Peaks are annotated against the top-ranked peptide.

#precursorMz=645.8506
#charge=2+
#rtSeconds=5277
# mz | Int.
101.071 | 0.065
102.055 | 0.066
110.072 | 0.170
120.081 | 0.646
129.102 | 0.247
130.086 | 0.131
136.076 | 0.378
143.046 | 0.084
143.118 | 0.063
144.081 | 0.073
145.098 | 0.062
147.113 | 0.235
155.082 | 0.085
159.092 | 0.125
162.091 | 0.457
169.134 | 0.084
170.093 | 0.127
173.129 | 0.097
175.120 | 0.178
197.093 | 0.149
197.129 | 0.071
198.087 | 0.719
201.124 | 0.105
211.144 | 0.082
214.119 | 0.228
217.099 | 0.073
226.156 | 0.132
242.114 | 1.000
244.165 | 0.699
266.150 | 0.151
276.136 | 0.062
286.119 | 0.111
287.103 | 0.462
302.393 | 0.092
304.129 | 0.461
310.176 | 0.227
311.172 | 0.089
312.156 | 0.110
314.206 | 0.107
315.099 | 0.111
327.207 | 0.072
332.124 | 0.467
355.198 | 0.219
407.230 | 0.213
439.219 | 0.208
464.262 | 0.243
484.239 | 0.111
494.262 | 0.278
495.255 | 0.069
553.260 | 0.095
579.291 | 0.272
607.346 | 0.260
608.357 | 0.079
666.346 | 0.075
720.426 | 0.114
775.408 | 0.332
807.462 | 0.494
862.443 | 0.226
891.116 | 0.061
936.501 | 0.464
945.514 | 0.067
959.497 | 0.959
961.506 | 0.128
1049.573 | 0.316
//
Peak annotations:
y1: 147.11
y2: 244.17
y3: 407.23
y4: 494.26
y5: 607.35
y6: 720.43
y7: 807.46
y8: 936.50
b2: 242.11
b3: 355.20
b4: 484.24
y1-18: 129.10
y1-17: 130.09
y2-18: 226.16
b5-18: 553.26
b6-18: 666.35
a2: 214.12
a3: 327.21
internal SIL: 314.21
immonium E: 102.06
immonium Y: 136.08
Peptide call: (+26.02)-TNLESILSYPK, very likely, 85%
PTMs: an acetaldehyde adduct on the N-terminus
Calculated mass: 1289.6867 Da
Mass error: -0.1 ppm
Cleavages seen: 9 of 10
From protein: Plasma protease C1 inhibitor (SERPING1, P05155)
Organism: Homo sapiens
Residues whose order the peaks leave open: T1-N2

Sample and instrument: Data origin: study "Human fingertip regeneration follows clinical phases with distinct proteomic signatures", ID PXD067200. Derived from Homo sapiens. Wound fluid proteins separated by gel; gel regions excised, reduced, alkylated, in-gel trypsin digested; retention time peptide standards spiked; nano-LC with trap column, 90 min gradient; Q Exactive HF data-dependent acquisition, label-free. Sample conditions: material: wound fluid; clinical group: fingertip amputation wound; treatment: silicone finger cap. Protein digestion was performed with trypsin. The instrument in this experiment was Q Exactive HF.